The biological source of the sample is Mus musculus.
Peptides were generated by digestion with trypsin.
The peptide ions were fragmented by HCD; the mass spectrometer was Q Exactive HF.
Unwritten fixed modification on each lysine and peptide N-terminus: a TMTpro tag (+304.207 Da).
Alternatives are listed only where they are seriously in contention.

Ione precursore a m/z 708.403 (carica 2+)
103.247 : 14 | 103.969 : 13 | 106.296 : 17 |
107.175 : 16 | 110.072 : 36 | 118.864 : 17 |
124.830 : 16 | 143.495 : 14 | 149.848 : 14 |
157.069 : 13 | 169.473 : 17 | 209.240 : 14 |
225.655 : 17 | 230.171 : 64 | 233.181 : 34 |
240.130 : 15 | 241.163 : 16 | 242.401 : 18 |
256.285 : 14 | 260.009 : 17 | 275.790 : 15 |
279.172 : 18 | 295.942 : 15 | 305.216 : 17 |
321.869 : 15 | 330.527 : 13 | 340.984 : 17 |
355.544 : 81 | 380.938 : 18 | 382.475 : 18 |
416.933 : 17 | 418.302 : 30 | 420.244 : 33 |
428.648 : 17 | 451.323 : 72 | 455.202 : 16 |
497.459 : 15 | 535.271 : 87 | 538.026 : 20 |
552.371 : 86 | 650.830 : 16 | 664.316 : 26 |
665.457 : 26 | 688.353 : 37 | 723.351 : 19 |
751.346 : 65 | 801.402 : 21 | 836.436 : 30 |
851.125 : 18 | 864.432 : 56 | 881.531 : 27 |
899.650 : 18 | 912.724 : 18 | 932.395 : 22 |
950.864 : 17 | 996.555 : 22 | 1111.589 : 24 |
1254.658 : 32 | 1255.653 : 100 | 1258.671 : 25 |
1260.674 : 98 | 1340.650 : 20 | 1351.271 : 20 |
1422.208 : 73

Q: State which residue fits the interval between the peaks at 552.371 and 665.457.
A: The residue matching the gap of 113.086 is leucine or isoleucine (L/I), residue mass 113.084.

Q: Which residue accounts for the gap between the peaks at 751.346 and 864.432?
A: The residue mass of leucine or isoleucine (L/I) is 113.084, which matches the gap of 113.086.

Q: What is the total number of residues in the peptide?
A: A total of 7 residues.

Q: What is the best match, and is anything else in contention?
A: DDESLTK (confident)

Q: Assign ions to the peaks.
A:
| m/z | ion |
|---|---|
| 535.271 | b2 |
| 552.371 | y2 |
| 451.323 | y1 |
| 751.346 | b4 |
| 864.432 | b5 |
| 420.244 | b1 |
| 836.436 | a5 |
| 881.531 | y5 |
| 665.457 | y3 |
| 664.316 | b3 |
| 996.555 | y6 |
| 723.351 | a4 |
| 305.216 | cleaved tag |

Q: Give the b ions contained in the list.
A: b1, b2, b3, b4 and b5.

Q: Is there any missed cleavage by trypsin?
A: No site was missed.

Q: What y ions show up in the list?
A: y1, y2, y3, y5 and y6.

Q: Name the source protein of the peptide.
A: Rho GDP-dissociation inhibitor 2 (Arhgdib, Q61599), residues 40 to 46.